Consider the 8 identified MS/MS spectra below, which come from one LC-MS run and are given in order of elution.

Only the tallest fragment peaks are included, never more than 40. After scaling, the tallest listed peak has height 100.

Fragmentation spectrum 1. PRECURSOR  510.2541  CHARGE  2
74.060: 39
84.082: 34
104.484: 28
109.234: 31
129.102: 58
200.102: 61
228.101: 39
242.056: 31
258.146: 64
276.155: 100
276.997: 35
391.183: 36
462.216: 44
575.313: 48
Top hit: SGTAQIADEK
Certainty: good
Share of listed intensity explained: 81%; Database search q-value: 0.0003; Species: Streptococcus pneumoniae; Residues whose order the peaks leave open: S1-Q5, E9-K10
Matched peaks: y2 = 276.155 | y2-18 = 258.146 | internal AQ = 200.102 | y1-18 = 129.102 | y5 = 575.313 | y4 = 462.216 | immonium T = 74.060 | b3-18 = 228.101 | y3 = 391.183 | immonium K-17 = 84.082

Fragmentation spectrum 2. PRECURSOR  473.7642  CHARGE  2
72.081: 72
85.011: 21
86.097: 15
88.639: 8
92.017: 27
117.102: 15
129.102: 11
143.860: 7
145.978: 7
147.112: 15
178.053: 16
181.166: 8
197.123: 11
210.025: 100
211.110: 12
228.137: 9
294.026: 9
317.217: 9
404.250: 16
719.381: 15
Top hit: VQESVSGIK
Certainty: firm
Share of listed intensity explained: 39%; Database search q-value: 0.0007; Species: Streptococcus pneumoniae; Residues whose order the peaks leave open: V1-Q2, E3-V5, G7-I8
Matched peaks: immonium V = 72.081 | y4 = 404.250 | immonium L/I = 86.097 | y1 = 147.112 | b2-17 = 211.110 | y1-18 = 129.102 | b2 = 228.137 | y3 = 317.217

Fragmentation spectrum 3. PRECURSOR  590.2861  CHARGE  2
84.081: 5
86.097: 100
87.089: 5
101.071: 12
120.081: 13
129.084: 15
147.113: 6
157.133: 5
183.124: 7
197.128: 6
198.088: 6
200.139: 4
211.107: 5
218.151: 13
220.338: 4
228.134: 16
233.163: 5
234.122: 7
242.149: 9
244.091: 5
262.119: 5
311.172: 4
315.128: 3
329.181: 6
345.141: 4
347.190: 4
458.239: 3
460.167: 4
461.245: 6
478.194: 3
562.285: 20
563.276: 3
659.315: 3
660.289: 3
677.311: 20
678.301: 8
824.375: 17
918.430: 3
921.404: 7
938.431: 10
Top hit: GALNFDTNEAK
Certainty: firm
Share of listed intensity explained: 75%; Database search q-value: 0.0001; Species: Streptococcus pneumoniae; Residues whose order the peaks leave open: G1-L3, T7-N8
Matched peaks: immonium L/I = 86.097 | y6 = 677.311 | y5 = 562.285 | y7 = 824.375 | internal LN = 228.134 | immonium F = 120.081 | y2 = 218.151 | a2 = 101.071 | y8 = 938.431 | b3 = 242.149 | y8-17 = 921.404 | y3-18 = 329.181 | y1 = 147.113 | internal NF = 262.119 | immonium K-17 = 84.081 | internal NE = 244.091 | internal DTNE = 460.167 | y3 = 347.190 | internal TNE = 345.141 | y2-18 = 200.139 | internal NEA = 315.128 | y6-17 = 660.289 | internal NFDT = 478.194

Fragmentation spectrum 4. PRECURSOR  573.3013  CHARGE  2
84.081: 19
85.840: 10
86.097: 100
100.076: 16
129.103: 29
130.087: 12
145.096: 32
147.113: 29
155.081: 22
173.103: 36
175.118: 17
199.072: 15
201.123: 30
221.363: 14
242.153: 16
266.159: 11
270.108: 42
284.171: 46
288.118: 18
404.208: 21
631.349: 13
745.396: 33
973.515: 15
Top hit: ATDINFSIHK
Certainty: firm
Share of listed intensity explained: 76%; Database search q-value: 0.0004; Species: Streptococcus pneumoniae; Residues whose order the peaks leave open: A1-T2, F6-I8
Matched peaks: immonium L/I = 86.097 | y2 = 284.171 | b3-18 = 270.108 | y6 = 745.396 | a2 = 145.096 | internal SI = 201.123 | y1-18 = 129.103 | y1 = 147.113 | b2-18 = 155.081 | immonium K-17 = 84.081 | b3 = 288.118 | y8 = 973.515 | y5 = 631.349 | y1-17 = 130.087 | y2-18 = 266.159

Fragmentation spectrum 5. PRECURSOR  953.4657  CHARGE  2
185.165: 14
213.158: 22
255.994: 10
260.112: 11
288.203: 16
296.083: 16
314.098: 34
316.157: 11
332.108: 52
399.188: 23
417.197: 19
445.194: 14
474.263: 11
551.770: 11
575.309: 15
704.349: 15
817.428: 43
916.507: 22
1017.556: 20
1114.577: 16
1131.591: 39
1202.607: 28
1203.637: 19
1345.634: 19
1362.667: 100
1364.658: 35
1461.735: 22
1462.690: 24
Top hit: ESDLVC(cam)ANTVLETGELR
Certainty: firm
Share of listed intensity explained: 72%; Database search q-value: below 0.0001; Species: Streptococcus pneumoniae; Residues whose order the peaks leave open: E1-D3, C6-A7, G14-E15, L16-R17
Matched peaks: y12 = 1362.667 | b3 = 332.108 | y7 = 817.428 | y10 = 1131.591 | b3-18 = 314.098 | y8 = 916.507 | internal LV = 213.158 | y13 = 1461.735 | y9 = 1017.556 | a4 = 417.197 | y12-17 = 1345.634 | y2 = 288.203 | y10-17 = 1114.577 | y5 = 575.309 | y6 = 704.349 | internal LV-28 = 185.165 | b4 = 445.194 | y4 = 474.263

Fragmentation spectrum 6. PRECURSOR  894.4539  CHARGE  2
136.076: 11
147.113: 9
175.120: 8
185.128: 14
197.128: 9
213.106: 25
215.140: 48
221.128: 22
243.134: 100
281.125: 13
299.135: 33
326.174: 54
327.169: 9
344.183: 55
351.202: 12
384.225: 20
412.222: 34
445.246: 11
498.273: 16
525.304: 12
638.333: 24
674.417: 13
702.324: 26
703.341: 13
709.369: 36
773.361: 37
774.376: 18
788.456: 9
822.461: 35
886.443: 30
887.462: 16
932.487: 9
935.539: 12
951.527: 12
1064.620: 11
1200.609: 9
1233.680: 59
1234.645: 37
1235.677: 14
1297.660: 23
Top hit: LETFPSNIIAGM(ox)FGFK
Certainty: firm
Share of listed intensity explained: 62%; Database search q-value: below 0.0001; Species: Streptococcus pneumoniae; Residues whose order the peaks leave open: L1-E2, S6-I8, G11-M12, G14-F15
Matched peaks: b2 = 243.134 | b3 = 344.183 | b3-18 = 326.174 | a2 = 215.140 | y7 = 773.361 | y7-64 = 709.369 | internal PSNI = 412.222 | internal PSN = 299.135 | y8 = 886.443 | y6 = 702.324 | y6-64 = 638.333 | y12 = 1297.660 | y4 = 498.273 | internal IA = 185.128 | internal PSN-18 = 281.125 | y3 = 351.202 | internal PSNII = 525.304 | y9-64 = 935.539 | y11 = 1200.609 | y1 = 147.113

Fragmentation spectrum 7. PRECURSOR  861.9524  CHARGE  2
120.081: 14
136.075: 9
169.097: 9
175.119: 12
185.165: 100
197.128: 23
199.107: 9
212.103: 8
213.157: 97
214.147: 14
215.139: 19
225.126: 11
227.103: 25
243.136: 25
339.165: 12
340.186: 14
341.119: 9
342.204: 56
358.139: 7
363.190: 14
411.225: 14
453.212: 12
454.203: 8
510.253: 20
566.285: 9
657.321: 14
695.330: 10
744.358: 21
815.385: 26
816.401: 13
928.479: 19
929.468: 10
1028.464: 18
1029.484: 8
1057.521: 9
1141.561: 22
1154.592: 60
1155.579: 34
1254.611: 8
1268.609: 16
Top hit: VIEINPEIASFFSEK
Certainty: firm
Share of listed intensity explained: 72%; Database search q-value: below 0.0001; Species: Streptococcus pneumoniae; Residues whose order the peaks leave open: V1-I2, S13-K15
Matched peaks: a2 = 185.165 | b2 = 213.157 | y10 = 1154.592 | b3 = 342.204 | y7 = 815.385 | internal PE = 227.103 | internal IE = 243.136 | y6 = 744.358 | y4 = 510.253 | internal IE-28 = 215.139 | y8 = 928.479 | y11 = 1268.609 | internal PEI = 340.186 | y3 = 363.190 | y5 = 657.321 | internal PEIA = 411.225 | immonium F = 120.081 | internal ASFF = 453.212 | internal IE-18 = 225.126 | internal PE-28 = 199.107 | y9 = 1057.521 | internal NP = 212.103

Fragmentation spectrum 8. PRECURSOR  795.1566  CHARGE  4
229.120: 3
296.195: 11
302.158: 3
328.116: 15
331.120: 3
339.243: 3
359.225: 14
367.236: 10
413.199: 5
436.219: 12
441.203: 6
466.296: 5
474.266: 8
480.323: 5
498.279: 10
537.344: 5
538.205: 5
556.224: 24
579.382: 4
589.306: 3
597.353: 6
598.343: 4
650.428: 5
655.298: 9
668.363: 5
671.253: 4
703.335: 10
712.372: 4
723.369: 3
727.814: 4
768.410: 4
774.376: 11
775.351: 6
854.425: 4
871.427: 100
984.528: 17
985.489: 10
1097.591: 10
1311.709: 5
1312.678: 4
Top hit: LGIPVVAMVDTNTDPDDIDVIIPANDDAIR
Certainty: good
Share of listed intensity explained: 73%; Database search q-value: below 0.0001; Species: Streptococcus pneumoniae; Residues whose order the peaks leave open: L1-V5, M8-T13, D14-V20, N25-D26, D27-R30
Matched peaks: y8 = 871.427 | internal PDDID = 556.224 | y9 = 984.528 | internal DPD = 328.116 | y8^2 = 436.219 | internal PVV = 296.195 | y7 = 774.376 | y10 = 1097.591 | y6 = 703.335 | internal GIPV = 367.236 | internal PVVAM = 498.279 | internal PDDIDV = 655.298 | y4 = 474.266 | internal PDDI = 441.203 | b5 = 480.323 | b13 = 1311.709 | b7 = 650.428 | b6 = 579.382 | y4-17^2 = 229.120

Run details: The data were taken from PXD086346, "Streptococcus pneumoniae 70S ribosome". Organism of origin: Streptococcus pneumoniae TIGR4. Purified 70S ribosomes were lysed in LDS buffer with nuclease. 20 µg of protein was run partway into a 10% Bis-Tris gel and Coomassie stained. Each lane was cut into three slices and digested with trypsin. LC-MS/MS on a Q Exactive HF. Enzyme used for proteolysis: trypsin. The instrument was Q Exactive HF.